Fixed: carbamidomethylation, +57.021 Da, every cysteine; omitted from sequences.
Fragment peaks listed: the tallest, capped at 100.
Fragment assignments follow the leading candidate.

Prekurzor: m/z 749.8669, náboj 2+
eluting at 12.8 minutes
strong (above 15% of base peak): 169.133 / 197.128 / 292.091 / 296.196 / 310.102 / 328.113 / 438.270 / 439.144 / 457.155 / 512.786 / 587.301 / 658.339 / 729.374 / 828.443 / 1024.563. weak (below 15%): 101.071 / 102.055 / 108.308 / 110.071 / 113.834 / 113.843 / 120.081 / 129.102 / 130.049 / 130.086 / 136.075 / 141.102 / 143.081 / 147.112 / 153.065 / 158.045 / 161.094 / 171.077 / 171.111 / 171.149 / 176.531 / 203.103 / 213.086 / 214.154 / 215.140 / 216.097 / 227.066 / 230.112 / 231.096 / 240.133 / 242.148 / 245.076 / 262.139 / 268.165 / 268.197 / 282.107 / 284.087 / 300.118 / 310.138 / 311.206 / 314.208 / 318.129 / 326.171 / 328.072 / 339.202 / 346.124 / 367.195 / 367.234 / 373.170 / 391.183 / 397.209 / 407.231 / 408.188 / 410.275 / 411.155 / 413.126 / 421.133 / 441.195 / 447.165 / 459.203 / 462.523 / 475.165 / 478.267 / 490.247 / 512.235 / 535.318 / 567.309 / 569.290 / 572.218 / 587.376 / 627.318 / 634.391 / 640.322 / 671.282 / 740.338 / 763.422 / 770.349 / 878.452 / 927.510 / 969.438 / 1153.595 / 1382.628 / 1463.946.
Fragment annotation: 147.112: y1; 262.139: y2; 391.183: y3; 490.247: y4; 587.301: y5; 658.339: y6; 729.374: y7; 828.443: y8; 927.510: y9; 1024.563: y10; 512.786: y10++; 1153.595: y11; 158.045: b1; 245.076: b2; 346.124: b3; 475.165: b4; 572.218: b5; 671.282: b6; 770.349: b7; 129.102: y1-H2O; 130.086: y1-NH3; 373.170: y3-H2O; 569.290: y5-H2O; 640.322: y6-H2O; 227.066: b2-H2O; 328.113: b3-H2O; 457.155: b4-H2O; 130.049: a1; 318.129: a3; 143.081: internal-AA; 169.133: internal-PV-CO; 171.111: internal-VA; 197.128: internal-PV; 203.103: internal-TE-CO; 213.086: internal-TE-H2O; 231.096: internal-TE; 240.133: internal-AAP; 242.148: internal-VAA; 268.165: internal-APV; 296.196: internal-PVV; 326.171: internal-EPV; 339.202: internal-VAAP; 367.234: internal-PVVA; 397.209: internal-APVE; 438.270: internal-PVVAA; 441.195: internal-PVED; 535.318: internal-PVVAAP; 102.055: imm. E
Peptide call: (+27.99)-ESTEPVVAAPVEDK
Confidence in the match: likely
Lower-ranked matches: ES(+27.99)TEPVVAAPVEDK (long shot)
The doubt is over which residue is modified.
Protein's organism: Dictyostelium discoideum

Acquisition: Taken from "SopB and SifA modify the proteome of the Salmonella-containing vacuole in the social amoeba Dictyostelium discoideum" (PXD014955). Organisms in this study: Dictyostelium discoideum and Salmonella enterica subsp. enterica serovar Typhimurium str. 14028S. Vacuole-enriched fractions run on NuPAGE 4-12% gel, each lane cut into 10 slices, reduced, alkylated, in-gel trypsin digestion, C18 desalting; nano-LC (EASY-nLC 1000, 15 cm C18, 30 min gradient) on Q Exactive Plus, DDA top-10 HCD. Protease used: trypsin. Fragmentation was done with HCD.